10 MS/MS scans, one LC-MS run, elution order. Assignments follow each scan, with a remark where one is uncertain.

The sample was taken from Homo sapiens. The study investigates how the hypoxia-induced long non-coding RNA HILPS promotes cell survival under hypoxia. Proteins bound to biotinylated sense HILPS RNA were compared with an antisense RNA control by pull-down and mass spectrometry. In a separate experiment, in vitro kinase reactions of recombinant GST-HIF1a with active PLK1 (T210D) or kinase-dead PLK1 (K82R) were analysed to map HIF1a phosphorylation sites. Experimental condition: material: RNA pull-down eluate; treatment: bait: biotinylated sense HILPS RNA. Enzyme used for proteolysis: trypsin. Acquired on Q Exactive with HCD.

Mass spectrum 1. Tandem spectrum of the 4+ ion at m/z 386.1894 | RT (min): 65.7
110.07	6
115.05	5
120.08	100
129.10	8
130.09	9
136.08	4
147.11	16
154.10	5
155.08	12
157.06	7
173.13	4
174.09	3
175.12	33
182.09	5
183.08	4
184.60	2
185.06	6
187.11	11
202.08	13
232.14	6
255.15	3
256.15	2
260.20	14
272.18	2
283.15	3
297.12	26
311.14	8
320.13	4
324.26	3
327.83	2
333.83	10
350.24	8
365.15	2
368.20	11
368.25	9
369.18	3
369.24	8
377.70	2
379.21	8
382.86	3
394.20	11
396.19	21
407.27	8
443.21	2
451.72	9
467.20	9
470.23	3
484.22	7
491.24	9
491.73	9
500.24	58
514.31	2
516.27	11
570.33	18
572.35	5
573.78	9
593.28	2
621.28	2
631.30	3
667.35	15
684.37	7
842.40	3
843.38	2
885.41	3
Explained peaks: immonium H 110.07; immonium F 120.08; y1 175.12; b2-18 182.09; b2-17 183.08; y2 232.14; b3 297.12; y8^3 333.83; a4 368.20; y3 379.21; y9^3 382.86; y6^2 394.20; b4 396.19; y7-17^2 443.21; y7^2 451.72; int(PDRD) 484.22; y8-18^2 491.24; y8-17^2 491.73; y8^2 500.24; y4 516.27; y9^2 573.78; int(PDRDH) 621.28; y5 631.30
First choice: QAD(-18.01)VFPDRDHFGR
How sure: highly likely
Modifications: dehydration on D3 | Mass error: +7.4 ppm | Bond coverage: 10 of 12 | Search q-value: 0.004

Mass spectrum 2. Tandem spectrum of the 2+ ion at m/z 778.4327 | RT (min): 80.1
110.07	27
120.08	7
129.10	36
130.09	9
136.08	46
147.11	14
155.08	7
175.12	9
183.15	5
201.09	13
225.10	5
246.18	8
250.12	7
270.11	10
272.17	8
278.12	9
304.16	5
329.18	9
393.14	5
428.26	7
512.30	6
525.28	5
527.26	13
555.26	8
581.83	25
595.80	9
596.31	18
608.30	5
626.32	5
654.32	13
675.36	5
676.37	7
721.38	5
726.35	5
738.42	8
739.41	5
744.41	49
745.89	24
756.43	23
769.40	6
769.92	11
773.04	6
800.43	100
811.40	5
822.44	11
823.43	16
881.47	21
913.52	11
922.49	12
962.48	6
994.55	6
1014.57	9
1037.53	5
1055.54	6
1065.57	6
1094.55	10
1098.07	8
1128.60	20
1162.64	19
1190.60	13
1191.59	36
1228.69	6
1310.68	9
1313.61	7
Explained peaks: immonium F 120.08; y1-18 129.10; y1-17 130.09; y1 147.11; y2 246.18; b3 329.18; b4 428.26; b5-17 525.28; int(PGFD(-18.01)GV) 555.26; b6-17 626.32; b7-18 738.42; b7-17 739.41; b7 756.43; precursor-17^2 769.92; y8 800.43; y9 913.52; y10 1014.57; y11 1128.60; b13 1310.68
First choice: KAEVNTIPGFD(-18.01)GVVK
How sure: more likely than not

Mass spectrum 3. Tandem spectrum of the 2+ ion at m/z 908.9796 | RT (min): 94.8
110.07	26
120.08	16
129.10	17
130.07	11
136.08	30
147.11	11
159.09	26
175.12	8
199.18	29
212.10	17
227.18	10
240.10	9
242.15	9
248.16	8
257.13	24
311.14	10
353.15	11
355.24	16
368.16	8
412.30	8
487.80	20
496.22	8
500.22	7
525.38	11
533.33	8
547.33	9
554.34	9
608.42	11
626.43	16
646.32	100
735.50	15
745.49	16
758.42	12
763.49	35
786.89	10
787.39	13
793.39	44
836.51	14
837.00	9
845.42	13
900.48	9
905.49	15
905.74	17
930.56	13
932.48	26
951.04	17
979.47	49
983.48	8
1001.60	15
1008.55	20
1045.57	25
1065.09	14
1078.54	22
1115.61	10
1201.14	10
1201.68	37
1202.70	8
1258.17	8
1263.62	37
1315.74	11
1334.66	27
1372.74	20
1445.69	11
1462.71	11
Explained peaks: immonium F 120.08; y1-18 129.10; y1 147.11; immonium W 159.09; a2 199.18; b2 227.18; int(QAG) 257.13; int(PD(-18.01)SA) 353.15; b3 355.24; b5 554.34; y6 646.32; y14-18^2 786.89; y14-17^2 787.39; y7 793.39; precursor-17^2 900.48; y8 979.47; y9 1078.54; y11 1263.62; y12 1334.66; y13-17 1445.69; y13 1462.71
First choice: IIQQAGQVWFPD(-18.01)SAFK
How sure: more likely than not
Not ruled out: IIQQAGQVWFPDS(-18.01)AFK (less likely)
Same sequence; the site is what is uncertain.

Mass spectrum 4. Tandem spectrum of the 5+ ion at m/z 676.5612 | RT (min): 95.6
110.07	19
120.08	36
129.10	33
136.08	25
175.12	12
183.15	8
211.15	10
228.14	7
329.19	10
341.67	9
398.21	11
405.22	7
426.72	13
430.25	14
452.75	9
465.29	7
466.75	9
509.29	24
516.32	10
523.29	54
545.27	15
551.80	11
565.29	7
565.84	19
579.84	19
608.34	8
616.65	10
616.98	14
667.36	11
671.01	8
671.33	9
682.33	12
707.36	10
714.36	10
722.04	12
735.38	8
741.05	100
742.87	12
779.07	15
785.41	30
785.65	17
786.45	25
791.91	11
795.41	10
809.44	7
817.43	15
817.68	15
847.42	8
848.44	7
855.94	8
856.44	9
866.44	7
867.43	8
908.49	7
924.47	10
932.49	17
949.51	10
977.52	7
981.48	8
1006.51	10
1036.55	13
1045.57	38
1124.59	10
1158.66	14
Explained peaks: immonium H 110.07; immonium F 120.08; immonium Y 136.08; y1 175.12; int(IP-28) 183.15; int(IP) 211.15; int(QV) 228.14; y3 329.19; y6^2 341.67; y7^2 398.21; y4 430.25; b7^2 466.75; b8^2 523.29; y5 545.27; b9^2 579.84; y16^3 616.65; y16^3 iso1 616.98; y17^3 671.01; y6 682.33; y19^3 741.05; b6 785.41; y7 795.41; y23^3 908.49; y16^2 924.47; b7 932.49; y9 981.48; b8 1045.57; b9 1158.66
First choice: LKEREEFLIPIYH(+57.02)QVAVQFADLHDTPGR
How sure: less likely
Not ruled out: LKEREEFLIPIYHQVAVQFAD(+57.02)LHDTPGR (less likely)
Same sequence; the site is what is uncertain.

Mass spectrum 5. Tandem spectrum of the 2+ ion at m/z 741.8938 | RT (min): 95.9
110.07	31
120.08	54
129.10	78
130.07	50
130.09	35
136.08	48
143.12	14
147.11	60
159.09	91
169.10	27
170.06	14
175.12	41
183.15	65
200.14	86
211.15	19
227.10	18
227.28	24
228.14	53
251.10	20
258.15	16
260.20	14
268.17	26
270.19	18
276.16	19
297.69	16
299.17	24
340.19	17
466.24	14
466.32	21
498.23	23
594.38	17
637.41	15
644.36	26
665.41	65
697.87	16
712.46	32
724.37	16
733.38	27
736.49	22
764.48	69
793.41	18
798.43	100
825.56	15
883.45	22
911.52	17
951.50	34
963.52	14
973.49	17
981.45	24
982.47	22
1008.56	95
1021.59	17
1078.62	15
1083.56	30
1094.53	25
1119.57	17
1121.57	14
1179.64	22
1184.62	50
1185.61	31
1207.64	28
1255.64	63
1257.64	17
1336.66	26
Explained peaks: y1-18 129.10; y1-17 130.09; y1 147.11; a2 200.14; b2 228.14; y2-18 258.15; y2 276.16; b3 299.17; precursor-17^2 733.38; y7 883.45; b9 981.45; y9 1083.56; b10 1094.53; a11 1179.64; y10 1184.62; b11 1207.64; y11 1255.64; b12 1336.66
First choice: NLATTVTEEILEK with a sodium ion in place of a proton (+21.982 Da); the site is not settled
How sure: highly likely

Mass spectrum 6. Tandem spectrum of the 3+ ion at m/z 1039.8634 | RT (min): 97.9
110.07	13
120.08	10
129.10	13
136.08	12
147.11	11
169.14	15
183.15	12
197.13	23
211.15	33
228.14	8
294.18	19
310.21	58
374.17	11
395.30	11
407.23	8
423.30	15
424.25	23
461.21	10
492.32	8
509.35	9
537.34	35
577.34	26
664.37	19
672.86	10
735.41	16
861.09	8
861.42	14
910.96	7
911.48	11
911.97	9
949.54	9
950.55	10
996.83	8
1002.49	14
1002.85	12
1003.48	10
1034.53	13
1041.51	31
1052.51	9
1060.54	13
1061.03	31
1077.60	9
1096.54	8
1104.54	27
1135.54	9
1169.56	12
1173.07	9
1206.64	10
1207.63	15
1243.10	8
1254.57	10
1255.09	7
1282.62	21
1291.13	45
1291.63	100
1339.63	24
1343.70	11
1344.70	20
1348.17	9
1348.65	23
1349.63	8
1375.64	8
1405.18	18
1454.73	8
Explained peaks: immonium H 110.07; immonium F 120.08; y1-18 129.10; immonium Y 136.08; y1 147.11; a2 183.15; y3^2 197.13; b2 211.15; int(LN) 228.14; y2 294.18; b3 310.21; int(PFE) 374.17; a4 395.30; b4 423.30; int(PFES) 461.21; a5 509.35; b5 537.34; y5 577.34; y6 664.37; y7 735.41; y9 949.54; y9 iso1 950.55; y18-18^2 1003.48; y19-17^2 1052.51; y10 1077.60; y20^2 1104.54; b20^2 1135.54; y11 1206.64; y23^2 1291.13; y23^2 iso1 1291.63; y24-17^2 1339.63; y12 1343.70
First choice: IPVLNPFESPSDYSN(+0.98)LHEQTLASPSVFK
How sure: about even
Not ruled out: IPVLNPFESPSDYSNLHEQ(+0.98)TLASPSVFK (less likely); IPVLNPFESPSDYSNLHEQTLASPSVFK isolated at M+1 (less likely)

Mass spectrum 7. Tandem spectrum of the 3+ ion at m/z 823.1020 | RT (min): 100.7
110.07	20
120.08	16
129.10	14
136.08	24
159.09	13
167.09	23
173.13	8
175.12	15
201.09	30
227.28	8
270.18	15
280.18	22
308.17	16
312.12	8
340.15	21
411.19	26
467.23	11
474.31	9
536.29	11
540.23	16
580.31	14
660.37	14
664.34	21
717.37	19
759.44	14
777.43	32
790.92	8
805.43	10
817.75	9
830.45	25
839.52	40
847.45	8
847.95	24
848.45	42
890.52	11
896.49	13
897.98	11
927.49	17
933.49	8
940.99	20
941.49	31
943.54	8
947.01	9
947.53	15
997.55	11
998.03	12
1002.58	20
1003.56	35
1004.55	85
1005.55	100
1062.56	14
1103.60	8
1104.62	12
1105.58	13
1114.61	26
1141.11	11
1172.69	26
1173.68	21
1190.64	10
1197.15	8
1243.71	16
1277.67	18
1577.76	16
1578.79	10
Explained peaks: immonium H 110.07; immonium Y 136.08; a1 167.09; y1 175.12; a2 280.18; b2 308.17; y3 467.23; b4 536.29; y4 580.31; b5 664.34; y5 717.37; b6 777.43; y6 830.45; b7 890.52; y7 943.54; b8 947.53; b9 1062.56; y9 1114.61; b10 1190.64; y10 1277.67; y13 1577.76
First choice: H(+57.02)IEVQILGDQYGNILHLYER
How sure: about even
Not ruled out: (+57.02)-HIEVQILGDQYGNILHLYER (less likely)
Same sequence; the site is what is uncertain.

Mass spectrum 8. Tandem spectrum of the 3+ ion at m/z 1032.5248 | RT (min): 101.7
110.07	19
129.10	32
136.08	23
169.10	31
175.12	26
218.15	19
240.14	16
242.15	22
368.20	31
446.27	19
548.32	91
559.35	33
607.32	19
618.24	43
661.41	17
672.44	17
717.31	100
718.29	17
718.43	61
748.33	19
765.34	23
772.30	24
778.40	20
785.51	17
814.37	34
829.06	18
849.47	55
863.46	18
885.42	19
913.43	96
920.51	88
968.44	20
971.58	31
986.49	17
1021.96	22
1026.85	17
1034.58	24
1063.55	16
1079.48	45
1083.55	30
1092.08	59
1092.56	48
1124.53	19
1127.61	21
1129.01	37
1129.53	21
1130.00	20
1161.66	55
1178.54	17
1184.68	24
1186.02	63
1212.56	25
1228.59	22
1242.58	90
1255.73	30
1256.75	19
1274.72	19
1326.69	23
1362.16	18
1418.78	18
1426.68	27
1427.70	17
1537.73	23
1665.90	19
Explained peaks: immonium H 110.07; y1-18 129.10; immonium Y 136.08; y2 218.15; y4 446.27; y5 559.35; b5 618.24; y6 672.44; b6 717.31; y7 785.51; b7 814.37; b8 913.43; y8 971.58; precursor-17^3 1026.85; y20-17^2 1083.55; y20^2 1092.08; b11 1124.53; y10 1184.68; b22^2 1212.56; y11 1255.73; y12 1418.78
First choice: MADHYVPVPGGPNNNNYANVE(+57.02)LILDIAK
How sure: highly likely
Modifications: carbamidomethylation on E21 | Mass error: +11.1 ppm | Bond coverage: 14 of 27 | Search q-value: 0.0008

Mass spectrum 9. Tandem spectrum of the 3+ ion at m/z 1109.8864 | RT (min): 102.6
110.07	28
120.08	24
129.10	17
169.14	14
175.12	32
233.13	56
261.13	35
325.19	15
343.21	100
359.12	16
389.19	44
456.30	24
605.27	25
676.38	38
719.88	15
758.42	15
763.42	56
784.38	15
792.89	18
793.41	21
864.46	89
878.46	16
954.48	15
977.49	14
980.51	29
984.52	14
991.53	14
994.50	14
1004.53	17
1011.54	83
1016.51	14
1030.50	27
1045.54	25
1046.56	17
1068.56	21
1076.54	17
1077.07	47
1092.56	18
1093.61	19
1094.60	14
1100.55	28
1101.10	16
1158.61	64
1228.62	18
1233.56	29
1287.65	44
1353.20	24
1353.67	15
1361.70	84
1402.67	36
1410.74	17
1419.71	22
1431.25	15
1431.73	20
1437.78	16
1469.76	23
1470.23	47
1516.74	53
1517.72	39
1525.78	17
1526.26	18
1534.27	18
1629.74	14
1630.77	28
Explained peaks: immonium F 120.08; y1 175.12; a2 233.13; b2 261.13; b3-64 325.19; y3 343.21; b3 389.19; y4 456.30; b5 605.27; y6 676.38; y7 763.42; b14-17^2 784.38; b14^2 792.89; y8 864.46; b17-18^2 954.48; y9-17 994.50; y9 1011.54; b9 1030.50; b19-18^2 1076.54; y10 1158.61; b11 1228.62; y11 1287.65; y24-18^2 1353.20; y24-17^2 1353.67; y12 1402.67; y25^2 1419.71; y26^2 1470.23; y13 1517.72; y27-17^2 1525.78; y27^2 1534.27; y14 1630.77
First choice: M(+15.99)LQTDPTARPTINELLN(+0.98)DEFFTSGYIPAR
How sure: highly likely
Not ruled out: M(+15.99)LQTDPTARPTINELLNDEFFTSGYIPAR isolated at M+1 (less likely)
A deamidated peptide is hard to tell from a heavier isotope of the unmodified one.
Modifications: oxidation on M1 and deamidation on N17 | Mass error: +7.3 ppm | Bond coverage: 19 of 28 | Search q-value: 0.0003

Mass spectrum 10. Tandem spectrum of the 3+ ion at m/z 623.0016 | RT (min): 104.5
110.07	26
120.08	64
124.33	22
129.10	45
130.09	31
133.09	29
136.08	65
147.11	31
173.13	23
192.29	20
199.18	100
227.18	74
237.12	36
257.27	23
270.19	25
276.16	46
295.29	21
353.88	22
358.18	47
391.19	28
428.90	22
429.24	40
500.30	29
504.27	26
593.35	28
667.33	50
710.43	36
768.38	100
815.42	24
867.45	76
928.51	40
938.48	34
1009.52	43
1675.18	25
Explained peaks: y1-18 129.10; y1-17 130.09; immonium Y 136.08; y1 147.11; a2 199.18; b2 227.18; y2 276.16; int(PLM(+15.99)) 358.18; y3 391.19; b4 500.30; y4 504.27; y5 667.33; b6 710.43; y6 768.38; y7 867.45; b8 928.51; y8 938.48; y9 1009.52
First choice: LILC(+57.02)PLM(+15.99)AAVTYIDEK isolated at M+1
How sure: almost certain
Modifications: carbamidomethylation on C4 and oxidation on M7 | Bond coverage: 12 of 15 | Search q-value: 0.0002